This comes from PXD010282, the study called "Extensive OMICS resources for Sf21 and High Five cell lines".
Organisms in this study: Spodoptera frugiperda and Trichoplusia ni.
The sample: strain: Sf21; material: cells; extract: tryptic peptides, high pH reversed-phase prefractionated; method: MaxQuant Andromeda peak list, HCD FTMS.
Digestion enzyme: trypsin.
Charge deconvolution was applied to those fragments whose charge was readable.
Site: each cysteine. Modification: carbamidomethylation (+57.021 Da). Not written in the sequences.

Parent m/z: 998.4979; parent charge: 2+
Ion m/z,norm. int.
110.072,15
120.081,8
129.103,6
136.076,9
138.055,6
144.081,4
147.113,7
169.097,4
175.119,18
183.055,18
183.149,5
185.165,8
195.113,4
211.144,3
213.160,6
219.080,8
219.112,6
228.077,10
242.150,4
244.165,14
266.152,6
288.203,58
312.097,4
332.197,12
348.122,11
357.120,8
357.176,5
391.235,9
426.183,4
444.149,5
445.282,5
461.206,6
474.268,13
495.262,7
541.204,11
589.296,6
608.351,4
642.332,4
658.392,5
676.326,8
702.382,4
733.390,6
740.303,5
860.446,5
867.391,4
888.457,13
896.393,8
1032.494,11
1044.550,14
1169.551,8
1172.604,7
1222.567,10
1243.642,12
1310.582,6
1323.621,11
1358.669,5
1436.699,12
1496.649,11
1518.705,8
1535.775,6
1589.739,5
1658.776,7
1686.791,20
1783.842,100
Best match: VLPPACDAQGVWLDADLR
Reliability: 0.99
Modified residues: only the fixed ones
Chemical formula: C88H138N24O27S
Theoretical neutral mass: 1994.9884 Da
Precursor mass error: -3.6 ppm
Share of listed intensity explained: 52%
Bond coverage: 14 of 17
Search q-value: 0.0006
Stretches of unproven order: V1-L2, G10-V11, A15-D16
Fragment ions: y(1) (175.119); y(2) (288.203); y(4) (474.268); y(5) (589.296); y(6) (702.382); y(7) (888.457); y(9) (1044.550); y(10) (1172.604); y(11) (1243.642); y(12) (1358.669); y(13) (1518.705); y(14) (1589.739); y(15) (1686.791); y(16) (1783.842); b(2) (213.160); a(2) (185.165); internal-PA (169.097); internal-LP-28 (183.149); internal-PP (195.113); internal-LP (211.144); internal-PPA (266.152); internal-PPAC (426.183); internal-PPACD (541.204)